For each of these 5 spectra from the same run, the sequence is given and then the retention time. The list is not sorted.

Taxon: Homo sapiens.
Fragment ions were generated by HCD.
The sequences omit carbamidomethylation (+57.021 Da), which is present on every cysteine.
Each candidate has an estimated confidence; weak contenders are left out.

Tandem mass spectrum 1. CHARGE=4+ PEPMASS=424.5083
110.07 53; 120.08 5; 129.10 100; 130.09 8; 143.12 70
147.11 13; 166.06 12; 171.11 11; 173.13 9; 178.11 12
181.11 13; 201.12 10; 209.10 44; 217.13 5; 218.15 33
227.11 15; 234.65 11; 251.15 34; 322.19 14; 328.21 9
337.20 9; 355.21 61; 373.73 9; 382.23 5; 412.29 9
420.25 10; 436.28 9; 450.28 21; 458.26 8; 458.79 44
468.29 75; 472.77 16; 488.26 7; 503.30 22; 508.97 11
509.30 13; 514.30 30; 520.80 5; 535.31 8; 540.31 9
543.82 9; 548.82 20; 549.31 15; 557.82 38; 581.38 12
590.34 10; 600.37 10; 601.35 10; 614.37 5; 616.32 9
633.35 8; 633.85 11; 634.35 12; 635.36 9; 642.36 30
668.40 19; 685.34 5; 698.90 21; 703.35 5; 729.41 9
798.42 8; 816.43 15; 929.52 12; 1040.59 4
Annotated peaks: y1 +K = 147.11 | y2 +A = 218.15 | y3 +H = 355.21 | y3²⁺ = 178.11 | y4 +I = 468.29 | y4²⁺ = 234.65 | y5 +I = 581.38 | y6 +S = 668.40 | y9 +PFQ = 1040.59 | y9²⁺ = 520.80 | y11²⁺ +SR = 642.36 | y12²⁺ +L = 698.90 | y13³⁺ +K = 508.97 | b1 +[+42.0106]-K = 171.11 | b3 +KL = 412.29 | b5²⁺ +SR = 328.21 | b7²⁺ +PF = 450.28 | b8²⁺ +Q = 514.30 | b9²⁺ +S = 557.82 | b10²⁺ +I = 614.37 | y1-H2O = 129.10 | y1-NH3 = 130.09 | y2-NH3 = 201.12 | y3-H2O = 337.20 | y10-NH3²⁺ = 590.34 | y11-H2O²⁺ = 633.35 | y11-NH3²⁺ = 633.85 | b9-H2O²⁺ = 548.82 | b9-NH3²⁺ = 549.31 | a1 = 143.12 | parent-NH3⁴⁺ = 420.25 | int(HA-CO) = 181.11 | int(HA) = 209.10 | int(IH) = 251.15 | int(IHA) = 322.19 | int(SRPF) = 488.26 | Imm-H = 110.07 | Imm-F = 120.08 | y13³⁺ M+1 = 509.30 | y11-NH3²⁺ M+1 = 634.35
Assignment: [+42.0106]-KKLSRPFQSIIHAK (99%)
Retention time: 38.6 min

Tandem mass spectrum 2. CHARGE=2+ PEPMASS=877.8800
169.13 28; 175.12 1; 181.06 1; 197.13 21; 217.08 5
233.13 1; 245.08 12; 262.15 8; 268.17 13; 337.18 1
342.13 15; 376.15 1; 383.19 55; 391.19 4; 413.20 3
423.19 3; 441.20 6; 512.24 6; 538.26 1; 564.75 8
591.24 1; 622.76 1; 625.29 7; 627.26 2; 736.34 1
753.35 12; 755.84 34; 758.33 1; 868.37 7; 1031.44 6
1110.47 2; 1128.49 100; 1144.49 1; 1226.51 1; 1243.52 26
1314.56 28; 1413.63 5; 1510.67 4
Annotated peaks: y1 +R = 175.12 | y2 +S = 262.15 | y3 +E = 391.19 | y4 +F = 538.26 | y5 +S = 625.29 | y6 +Q = 753.35 | y7 +D = 868.37 | y8 +Y = 1031.44 | y9 +P = 1128.49 | y9²⁺ = 564.75 | y10 +D = 1243.52 | y11 +A = 1314.56 | y12 +V = 1413.63 | y13 +P = 1510.67 | y13²⁺ = 755.84 | b2 +DE = 245.08 | b3 +P = 342.13 | b4 +V = 441.20 | b5 +A = 512.24 | b6 +D = 627.26 | y9-H2O = 1110.47 | b4-H2O = 423.19 | a2 = 217.08 | a4 = 413.20 | int(PV-CO) = 169.13 | int(PV) = 197.13 | int(PVA) = 268.17 | int(DPY) = 376.15 | int(PVAD) = 383.19 | int(PYDQS) = 591.24
Assignment: DEPVADPYDQSFESR (99%)
Retention time: 36.0 min

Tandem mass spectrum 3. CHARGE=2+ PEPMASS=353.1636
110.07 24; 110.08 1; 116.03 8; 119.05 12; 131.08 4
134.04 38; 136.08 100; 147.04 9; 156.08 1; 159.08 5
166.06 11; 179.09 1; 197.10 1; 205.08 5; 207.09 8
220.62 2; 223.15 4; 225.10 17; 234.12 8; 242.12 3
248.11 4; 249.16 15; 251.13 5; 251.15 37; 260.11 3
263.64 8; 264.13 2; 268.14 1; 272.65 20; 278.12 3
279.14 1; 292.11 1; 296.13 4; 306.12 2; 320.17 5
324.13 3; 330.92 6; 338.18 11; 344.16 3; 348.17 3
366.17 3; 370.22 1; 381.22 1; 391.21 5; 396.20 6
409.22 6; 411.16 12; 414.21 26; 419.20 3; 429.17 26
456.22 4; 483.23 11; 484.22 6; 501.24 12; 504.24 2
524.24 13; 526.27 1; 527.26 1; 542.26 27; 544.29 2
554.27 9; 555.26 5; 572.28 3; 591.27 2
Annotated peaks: y1 +N[+0.9840] = 134.04 | y2 +A = 205.08 | y3 +S = 292.11 | y4 +H = 429.17 | y5 +I = 542.26 | b3 +YIH = 414.21 | b4 +S = 501.24 | b4²⁺ = 251.13 | b5 +A = 572.28 | y1-H2O = 116.03 | y4-H2O = 411.16 | y5-H2O = 524.24 | b3-H2O = 396.20 | b4-H2O = 483.23 | b4-H2O²⁺ = 242.12 | b5-H2O = 554.27 | a2 = 249.16 | a5 = 544.29 | parent-H2O²⁺ = 344.16 | int(SA-CO) = 131.08 | int(SA) = 159.08 | int(HS-CO) = 197.10 | int(HS-H2O) = 207.09 | int(IH-CO) = 223.15 | int(HS) = 225.10 | int(IH) = 251.15 | int(HSA-H2O) = 278.12 | int(HSA) = 296.13 | int(IHS-H2O) = 320.17 | int(IHS) = 338.18 | int(IHSA) = 409.22 | Imm-H = 110.07 | Imm-Y = 136.08
Assignment: YIHSAN[+0.9840] (99%)
Retention time: 22.2 min

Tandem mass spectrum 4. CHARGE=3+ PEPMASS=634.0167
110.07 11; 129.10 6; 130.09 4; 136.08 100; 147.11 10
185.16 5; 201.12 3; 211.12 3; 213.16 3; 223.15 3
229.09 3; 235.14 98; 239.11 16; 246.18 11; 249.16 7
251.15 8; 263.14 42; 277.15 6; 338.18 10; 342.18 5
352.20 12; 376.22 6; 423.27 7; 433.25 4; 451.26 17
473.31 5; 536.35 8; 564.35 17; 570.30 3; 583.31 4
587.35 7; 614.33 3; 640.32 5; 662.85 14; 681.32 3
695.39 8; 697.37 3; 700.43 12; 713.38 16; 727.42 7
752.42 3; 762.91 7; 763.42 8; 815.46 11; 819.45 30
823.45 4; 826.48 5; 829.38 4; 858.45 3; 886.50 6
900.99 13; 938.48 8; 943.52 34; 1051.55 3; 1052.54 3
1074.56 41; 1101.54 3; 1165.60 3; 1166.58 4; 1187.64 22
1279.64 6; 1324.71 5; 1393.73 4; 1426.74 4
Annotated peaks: y1 +K = 147.11 | y2 +V = 246.18 | y4 +NI = 473.31 | y5 +N = 587.35 | y6 +L = 700.43 | y7 +D = 815.46 | y8 +A = 886.50 | y9 +G = 943.52 | y10 +M = 1074.56 | y11 +L = 1187.64 | y12 +H = 1324.71 | y12²⁺ = 662.85 | y13²⁺ +T = 713.38 | y14²⁺ +V = 762.91 | y15²⁺ +L = 819.45 | y16²⁺ +Y = 900.99 | b2 +VY = 263.14 | b3 +L = 376.22 | b7 = 826.48 | y1-H2O = 129.10 | y1-NH3 = 130.09 | b6-H2O = 695.39 | a2 = 235.14 | int(LV-CO) = 185.16 | int(VT) = 201.12 | int(TH-CO) = 211.12 | int(LV) = 213.16 | int(HL-CO) = 223.15 | int(NN) = 229.09 | int(TH) = 239.11 | int(YL-CO) = 249.16 | int(HL) = 251.15 | int(YL) = 277.15 | int(VTH) = 338.18 | int(LNN) = 342.18 | int(THL) = 352.20 | int(LVTH) = 451.26 | Imm-H = 110.07 | Imm-Y = 136.08 | y14²⁺ M+1 = 763.42
Assignment: VYLVTHLMGADLNNIVK (99%)
Retention time: 49.6 min

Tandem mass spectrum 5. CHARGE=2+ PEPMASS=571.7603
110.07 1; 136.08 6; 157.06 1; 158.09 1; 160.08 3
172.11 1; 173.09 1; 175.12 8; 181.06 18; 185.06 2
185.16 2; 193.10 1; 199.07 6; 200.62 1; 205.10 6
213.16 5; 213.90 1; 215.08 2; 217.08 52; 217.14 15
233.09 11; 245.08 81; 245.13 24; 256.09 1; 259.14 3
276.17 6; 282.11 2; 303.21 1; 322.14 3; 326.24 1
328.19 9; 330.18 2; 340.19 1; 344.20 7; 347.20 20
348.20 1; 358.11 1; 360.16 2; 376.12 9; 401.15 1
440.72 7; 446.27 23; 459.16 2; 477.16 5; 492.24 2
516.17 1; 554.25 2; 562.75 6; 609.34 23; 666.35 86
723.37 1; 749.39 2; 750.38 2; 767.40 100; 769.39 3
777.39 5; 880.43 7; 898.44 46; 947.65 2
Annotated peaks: y1 +R = 175.12 | y2 +T = 276.17 | y3 +A = 347.20 | y4 +V = 446.27 | y5 +Y = 609.34 | y6 +G = 666.35 | y7 +T = 767.40 | y8 +M = 898.44 | b2 +DE = 245.08 | b3 +M = 376.12 | b4 +T = 477.16 | y1-NH3 = 158.09 | y2-NH3 = 259.14 | y3-NH3 = 330.18 | y7-H2O = 749.39 | y7-NH3 = 750.38 | y8-H2O = 880.43 | y8-H2O²⁺ = 440.72 | b3-H2O = 358.11 | b5-H2O = 516.17 | a2 = 217.08 | parent-H2O²⁺ = 562.75 | int(AT) = 173.09 | int(MT-CO) = 205.10 | int(MT-H2O) = 215.08 | int(MT) = 233.09 | int(TGY) = 322.14 | Imm-Y = 136.08
Assignment: DEMTGYVATR (99%)
Retention time: 30.8 min